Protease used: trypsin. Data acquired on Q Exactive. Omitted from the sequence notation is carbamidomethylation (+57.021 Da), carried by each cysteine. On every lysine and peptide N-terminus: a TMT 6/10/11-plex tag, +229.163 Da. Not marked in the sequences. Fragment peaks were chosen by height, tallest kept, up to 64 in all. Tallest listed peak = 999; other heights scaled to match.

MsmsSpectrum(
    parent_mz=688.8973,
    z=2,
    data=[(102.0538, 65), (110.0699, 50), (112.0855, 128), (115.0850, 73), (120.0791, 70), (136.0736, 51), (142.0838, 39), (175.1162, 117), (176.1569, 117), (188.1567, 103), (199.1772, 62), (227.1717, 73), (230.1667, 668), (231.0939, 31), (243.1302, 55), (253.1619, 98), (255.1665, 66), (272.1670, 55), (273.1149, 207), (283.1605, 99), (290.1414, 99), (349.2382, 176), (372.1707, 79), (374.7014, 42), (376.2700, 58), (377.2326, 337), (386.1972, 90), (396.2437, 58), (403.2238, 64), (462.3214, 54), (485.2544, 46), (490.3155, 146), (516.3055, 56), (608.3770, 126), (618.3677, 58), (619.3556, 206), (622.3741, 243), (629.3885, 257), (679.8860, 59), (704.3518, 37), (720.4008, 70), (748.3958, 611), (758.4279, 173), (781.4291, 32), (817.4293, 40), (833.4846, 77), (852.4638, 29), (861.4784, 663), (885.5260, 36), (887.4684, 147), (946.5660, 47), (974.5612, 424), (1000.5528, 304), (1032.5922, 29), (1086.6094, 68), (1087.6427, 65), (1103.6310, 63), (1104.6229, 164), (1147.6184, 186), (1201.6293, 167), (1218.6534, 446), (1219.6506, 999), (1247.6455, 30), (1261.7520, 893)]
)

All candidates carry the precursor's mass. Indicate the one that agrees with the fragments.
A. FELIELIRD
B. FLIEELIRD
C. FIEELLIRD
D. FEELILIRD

Chosen: C (FIEELLIRD).

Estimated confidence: 0.90
Annotated peaks: 102.0538 imm. E, 112.0855 imm. R-NH3, 120.0791 imm. F, 199.1772 internal LL-CO, 227.1717 internal LL, 230.1667 tag ion, 243.1302 internal IE, 273.1149 y2-NH3, 290.1414 y2, 349.2382 a1, 372.1707 internal IEE, 377.2326 b1, 386.1972 y3-NH3, 403.2238 y3, 462.3214 a2, 485.2544 internal IEEL, 490.3155 b2, 516.3055 y4, 619.3556 b3, 622.3741 b8++, 629.3885 y5, 679.8860 precursor-H2O++, 720.4008 a4, 748.3958 b4, 758.4279 y6, 833.4846 a5, 861.4784 b5, 887.4684 y7, 946.5660 a6, 974.5612 b6, 1000.5528 y8, 1087.6427 b7